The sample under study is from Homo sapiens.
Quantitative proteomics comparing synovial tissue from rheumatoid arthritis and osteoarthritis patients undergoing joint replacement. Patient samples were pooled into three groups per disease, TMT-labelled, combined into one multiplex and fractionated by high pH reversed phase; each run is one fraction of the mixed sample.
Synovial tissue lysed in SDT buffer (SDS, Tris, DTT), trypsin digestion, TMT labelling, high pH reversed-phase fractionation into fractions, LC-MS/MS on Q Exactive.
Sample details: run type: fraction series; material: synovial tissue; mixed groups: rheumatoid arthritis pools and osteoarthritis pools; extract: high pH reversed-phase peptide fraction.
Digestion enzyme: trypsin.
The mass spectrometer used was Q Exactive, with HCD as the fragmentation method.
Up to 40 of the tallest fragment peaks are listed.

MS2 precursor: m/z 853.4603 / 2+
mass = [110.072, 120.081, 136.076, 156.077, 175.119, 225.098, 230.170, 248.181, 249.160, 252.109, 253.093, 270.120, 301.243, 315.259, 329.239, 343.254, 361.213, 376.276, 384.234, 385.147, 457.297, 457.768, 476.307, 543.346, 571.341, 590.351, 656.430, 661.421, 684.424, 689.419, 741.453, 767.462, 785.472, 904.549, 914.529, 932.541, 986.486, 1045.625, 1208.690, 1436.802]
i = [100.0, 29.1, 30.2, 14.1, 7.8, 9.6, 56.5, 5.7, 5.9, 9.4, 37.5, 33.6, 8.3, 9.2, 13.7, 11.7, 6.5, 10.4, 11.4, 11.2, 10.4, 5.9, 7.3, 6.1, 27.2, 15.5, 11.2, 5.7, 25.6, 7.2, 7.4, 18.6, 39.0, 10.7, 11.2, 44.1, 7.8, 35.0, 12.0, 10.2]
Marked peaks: 110.072 (imm(H)) | 120.081 (imm(F)) | 136.076 (imm(Y)) | 230.170 (whole tag) | 252.109 (y2-H2O) | 253.093 (y2-NH3) | 270.120 (y2) | 315.259 (a1) | 343.254 (b1) | 385.147 (y3) | 457.297 (b2) | 543.346 (a3) | 571.341 (b3) | 656.430 (a4) | 684.424 (b4) | 767.462 (b5-H2O) | 785.472 (b5) | 904.549 (a6) | 914.529 (b6-H2O) | 932.541 (b6) | 1045.625 (b7) | 1208.690 (b8) | 1436.802 (b10)
Candidate peptides: {"(tmt)-LNNLTFLYLDHN": "99%"}
Theoretical neutral mass: 1704.9038 Da
Intensity explained: 80%
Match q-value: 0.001
Source protein: Mimecan (OGN, P20774)
Protein positions: 212-223
Species: Homo sapiens
Observed mass: 1704.906 Da
Peptide ends: one end was not made by the enzyme
Order taken from the database: H11-N12